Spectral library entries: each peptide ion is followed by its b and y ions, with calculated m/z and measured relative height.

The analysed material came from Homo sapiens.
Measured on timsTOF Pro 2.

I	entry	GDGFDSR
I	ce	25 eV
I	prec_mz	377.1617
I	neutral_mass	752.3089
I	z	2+
m/z           intensidad    asignación
-----------------------------------------
262.151       70            y2
377.178       84            y3
524.246       14            y4
581.268       100           y5
696.295       3             y6

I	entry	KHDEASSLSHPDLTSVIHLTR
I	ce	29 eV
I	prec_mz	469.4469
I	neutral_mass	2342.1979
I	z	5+
m/z           intensidad    asignación
-----------------------------------------
263.658       63            y4++
276.167       56            y2
320.200       37            y5++
381.188       37            b3
389.251       100           y3
463.775       57            y8++
510.231       42            b4
526.310       84            y4
577.830       52            y10++
581.268       48            b5
626.356       59            y11++
639.394       82            y5
668.300       51            b6
694.886       82            y12++
738.402       11            y13++
738.462       12            y6
755.332       21            b7
759.863       45            b14++
825.494       69            y7
926.542       36            y8
1039.529      28            y19++
1039.626      10            y9
1154.653      37            y10

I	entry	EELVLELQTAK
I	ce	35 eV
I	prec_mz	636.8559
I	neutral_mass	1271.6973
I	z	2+
m/z           intensidad    asignación
-----------------------------------------
259.092       100           b2
319.198       62            y3
372.177       62            b3
447.256       12            y4
471.245       61            b4
560.340       89            y5
689.383       62            y6
713.372       50            b6
802.467       96            y7
901.535       55            y8
1014.619      14            y9

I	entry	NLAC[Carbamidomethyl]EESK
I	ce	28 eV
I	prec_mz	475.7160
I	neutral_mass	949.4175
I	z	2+
m/z           intensidad    asignación
-----------------------------------------
234.145       9             y2
299.171       15            b3
363.187       16            y3
459.202       17            b4
492.230       25            y4
652.261       34            y5
723.298       100           y6
836.382       6             y7

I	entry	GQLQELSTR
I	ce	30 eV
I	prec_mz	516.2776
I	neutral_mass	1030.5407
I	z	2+
m/z           intensidad    asignación
-----------------------------------------
276.167       36            y2
299.171       38            b3
363.199       60            y3
427.230       49            b4
476.283       100           y4
605.325       82            y5
733.384       85            y6
756.389       52            b7
846.468       59            y7
857.436       9             b8

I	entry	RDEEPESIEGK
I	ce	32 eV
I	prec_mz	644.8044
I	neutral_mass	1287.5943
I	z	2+
m/z           intensidad    asignación
-----------------------------------------
333.177       96            y3
530.221       42            b4
756.316       100           b6
759.388       50            y7
888.431       54            y8
956.432       92            b8
1085.475      100           b9

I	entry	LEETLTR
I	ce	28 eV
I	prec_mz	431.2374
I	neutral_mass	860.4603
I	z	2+
m/z           intensidad    asignación
-----------------------------------------
243.134       9             b2
276.167       8             y2
372.177       7             b3
389.251       9             y3
473.224       5             b4
490.298       16            y4
619.341       100           y5
687.356       6             b6
748.384       42            y6

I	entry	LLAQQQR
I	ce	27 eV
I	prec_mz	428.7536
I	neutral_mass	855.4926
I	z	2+
m/z           intensidad    asignación
-----------------------------------------
298.213       27            b3
303.178       43            y2
431.236       22            y3
559.295       9             y4
630.332       100           y5
743.416       26            y6

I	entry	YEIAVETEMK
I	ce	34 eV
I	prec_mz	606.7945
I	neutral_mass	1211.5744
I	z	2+
m/z           intensidad    asignación
-----------------------------------------
278.153       86            y2
293.113       59            b2
406.197       50            b3
407.196       23            y3
477.234       30            b4
508.244       45            y4
637.286       82            y5
736.355       92            y6
807.392       100           y7
920.476       62            y8
1049.518      36            y9

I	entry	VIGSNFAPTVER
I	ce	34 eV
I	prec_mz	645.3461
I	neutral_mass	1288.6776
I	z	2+
m/z           intensidad    asignación
-----------------------------------------
213.160       33            b2
270.181       31            b3
357.213       21            b4
403.230       26            y3
504.278       22            y4
601.330       70            y5
618.325       23            b6
672.367       100           y6
689.362       21            b7
819.436       29            y7
933.479       25            y8
1020.511      8             y9
1077.532      55            y10
1190.616      13            y11

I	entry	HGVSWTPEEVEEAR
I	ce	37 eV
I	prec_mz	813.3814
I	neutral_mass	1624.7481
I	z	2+
m/z           intensidad    asignación
-----------------------------------------
246.156       100           y2
294.156       31            b3
381.188       12            b4
504.241       22            y4
567.267       19            b5
603.310       10            y5
668.315       11            b6
732.352       10            y6
958.448       36            y8
1059.495      23            y9
1245.575      25            y10

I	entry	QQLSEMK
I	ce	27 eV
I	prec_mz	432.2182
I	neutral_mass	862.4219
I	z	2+
m/z           intensidad    asignación
-----------------------------------------
278.153       27            y2
370.208       22            b3
407.196       18            y3
494.228       100           y4
607.312       52            y5
717.324       4             b6
735.371       19            y6

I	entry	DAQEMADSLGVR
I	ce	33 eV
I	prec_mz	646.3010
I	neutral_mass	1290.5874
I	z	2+
m/z           intensidad    asignación
-----------------------------------------
274.187       21            y2
315.130       24            b3
331.209       44            y3
444.173       53            b4
444.293       11            y4
531.325       35            y5
575.213       18            b5
646.250       13            b6
646.352       47            y6
717.389       100           y7
761.277       5             b7
848.429       68            y8
977.472       43            y9
1105.531      8             y10
1117.483      8             b11